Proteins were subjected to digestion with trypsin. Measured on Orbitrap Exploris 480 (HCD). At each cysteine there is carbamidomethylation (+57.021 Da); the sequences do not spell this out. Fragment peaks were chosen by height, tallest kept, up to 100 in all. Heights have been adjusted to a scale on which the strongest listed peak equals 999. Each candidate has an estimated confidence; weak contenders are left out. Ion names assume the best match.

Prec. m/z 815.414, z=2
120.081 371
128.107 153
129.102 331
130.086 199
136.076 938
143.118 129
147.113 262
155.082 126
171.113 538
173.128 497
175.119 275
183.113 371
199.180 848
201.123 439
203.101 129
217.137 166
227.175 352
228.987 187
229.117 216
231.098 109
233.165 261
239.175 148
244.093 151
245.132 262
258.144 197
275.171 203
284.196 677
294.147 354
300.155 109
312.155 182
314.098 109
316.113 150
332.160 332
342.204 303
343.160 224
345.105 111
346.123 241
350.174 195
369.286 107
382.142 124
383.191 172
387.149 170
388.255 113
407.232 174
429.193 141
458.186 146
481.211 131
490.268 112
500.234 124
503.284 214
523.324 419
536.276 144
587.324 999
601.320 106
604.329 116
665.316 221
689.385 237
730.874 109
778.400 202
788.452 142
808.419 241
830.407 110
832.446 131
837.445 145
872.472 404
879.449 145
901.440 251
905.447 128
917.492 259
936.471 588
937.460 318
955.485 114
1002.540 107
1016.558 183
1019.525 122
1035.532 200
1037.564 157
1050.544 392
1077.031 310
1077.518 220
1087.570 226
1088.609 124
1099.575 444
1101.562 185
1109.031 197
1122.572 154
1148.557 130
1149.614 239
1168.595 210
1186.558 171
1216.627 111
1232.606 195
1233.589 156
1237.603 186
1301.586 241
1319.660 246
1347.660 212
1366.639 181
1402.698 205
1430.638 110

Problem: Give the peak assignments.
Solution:
- 136.076: imm(Y)
- 201.123: y2-NH3
- 1050.544: y10
- 332.160: b3-H2O
- 129.102: y1-H2O
- 937.460: y9
- 147.113: y1
- 808.419: y8
- 1149.614: y11
- 275.171: y3
- 130.086: y1-NH3
- 258.144: y3-NH3
- 350.174: b3
- 481.211: b4
- 388.255: y4

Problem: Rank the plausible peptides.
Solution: VSYMVIEGEYALGAK, secure
Another precursor seems to contribute: VALIMSLANEPPVM[Oxidation]K, charge 2, m/z 814.94; its peaks: b2 171.113, b3 284.196, y2 294.147, y4 490.268, y5 587.324, y7 830.407, y8 901.440, y10 1101.562, y11 1232.606